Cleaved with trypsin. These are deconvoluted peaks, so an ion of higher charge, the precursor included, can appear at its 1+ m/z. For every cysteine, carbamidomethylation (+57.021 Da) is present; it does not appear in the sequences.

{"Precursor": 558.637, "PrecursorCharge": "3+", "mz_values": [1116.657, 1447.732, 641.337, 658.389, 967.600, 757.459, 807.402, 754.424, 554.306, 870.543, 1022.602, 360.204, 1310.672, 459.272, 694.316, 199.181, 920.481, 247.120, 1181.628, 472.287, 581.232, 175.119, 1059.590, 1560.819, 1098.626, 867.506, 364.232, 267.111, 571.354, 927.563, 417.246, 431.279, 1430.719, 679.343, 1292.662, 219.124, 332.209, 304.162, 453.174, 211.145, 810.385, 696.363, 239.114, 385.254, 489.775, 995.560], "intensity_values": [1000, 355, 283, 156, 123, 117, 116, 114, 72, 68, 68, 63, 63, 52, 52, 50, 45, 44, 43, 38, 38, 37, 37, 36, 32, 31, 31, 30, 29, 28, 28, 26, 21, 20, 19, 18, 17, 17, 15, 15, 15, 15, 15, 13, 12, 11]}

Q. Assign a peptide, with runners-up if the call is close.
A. LIHEADQLISHIER
ID confidence: secure
Close rivals: none

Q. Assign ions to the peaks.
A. 175.119 [y_1], 199.181 [a_2], 304.162 [y_2], 364.232 [b_3], 417.246 [y_3], 453.174 [HEAD internal], 489.775 [y_8-NH3(2+)], 554.306 [y_4], 641.337 [y_5], 679.343 [b_6], 754.424 [y_6], 807.402 [b_7], 867.506 [y_7], 920.481 [b_8], 995.560 [y_8], 1181.628 [y_10], 1292.662 [y_11-H2O], 1310.672 [y_11], 1447.732 [y_12], 1560.819 [y_13]

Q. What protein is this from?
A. 1-phosphatidylinositol 4,5-bisphosphate phosphodiesterase gamma (LOC118277373, A0A9R0DG53, Spodoptera frugiperda), residues 14 to 27 (shared; other genes: 1).

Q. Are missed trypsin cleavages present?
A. No, none.

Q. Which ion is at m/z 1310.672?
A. The ion y_11 accounts for m/z 1310.672: the last 11 residues (EADQLISHIER), charge 1+.

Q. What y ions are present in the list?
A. y1, y2, y3, y4, y5, y6, y7, y8, y10, y11, y12 and y13.